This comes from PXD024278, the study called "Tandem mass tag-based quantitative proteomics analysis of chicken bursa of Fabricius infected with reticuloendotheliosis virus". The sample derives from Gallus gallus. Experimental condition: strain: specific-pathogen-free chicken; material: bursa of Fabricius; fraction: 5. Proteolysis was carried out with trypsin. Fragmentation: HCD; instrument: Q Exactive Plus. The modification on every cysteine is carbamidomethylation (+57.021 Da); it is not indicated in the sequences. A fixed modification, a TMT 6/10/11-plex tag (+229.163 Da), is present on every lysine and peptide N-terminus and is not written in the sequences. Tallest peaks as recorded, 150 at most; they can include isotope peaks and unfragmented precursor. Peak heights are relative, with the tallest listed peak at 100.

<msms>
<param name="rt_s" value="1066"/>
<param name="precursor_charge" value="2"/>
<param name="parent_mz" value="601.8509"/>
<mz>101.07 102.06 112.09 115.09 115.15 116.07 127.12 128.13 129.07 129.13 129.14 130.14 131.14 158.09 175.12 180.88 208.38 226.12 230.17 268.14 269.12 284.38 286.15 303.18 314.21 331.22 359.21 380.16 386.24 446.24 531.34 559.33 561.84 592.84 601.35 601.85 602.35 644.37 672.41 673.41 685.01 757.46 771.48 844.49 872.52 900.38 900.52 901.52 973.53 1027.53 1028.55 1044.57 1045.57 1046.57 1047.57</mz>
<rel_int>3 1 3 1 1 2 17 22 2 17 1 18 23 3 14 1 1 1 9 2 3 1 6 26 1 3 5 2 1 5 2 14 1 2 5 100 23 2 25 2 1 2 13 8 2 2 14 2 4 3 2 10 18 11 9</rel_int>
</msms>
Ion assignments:
175.12 y1
303.18 y2
644.37 y5
757.46 y6
844.49 y7
359.21 b1
446.24 b2
559.33 b3
672.41 b4
771.48 b5
900.52 b6
158.09 y1-NH3
286.15 y2-NH3
331.22 a1
531.34 a3
872.52 a6
601.85 p++
314.21 int(SLL)
101.07 imm. Q
102.06 imm. E
112.09 imm. R-NH3
230.17 intact tag
127.12 reporter ion
128.13 reporter ion
129.13 reporter ion
129.14 reporter ion
130.14 reporter ion
131.14 reporter ion
602.35 p++ isotope
673.41 b4 isotope
901.52 b6 isotope
Candidate peptides:
- ESLLVEQR | 99%
Elemental formula: C49[13C]4H92N13[15N]O17
Share of listed intensity explained: 81%
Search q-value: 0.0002
Order not fixed by the main ion series: none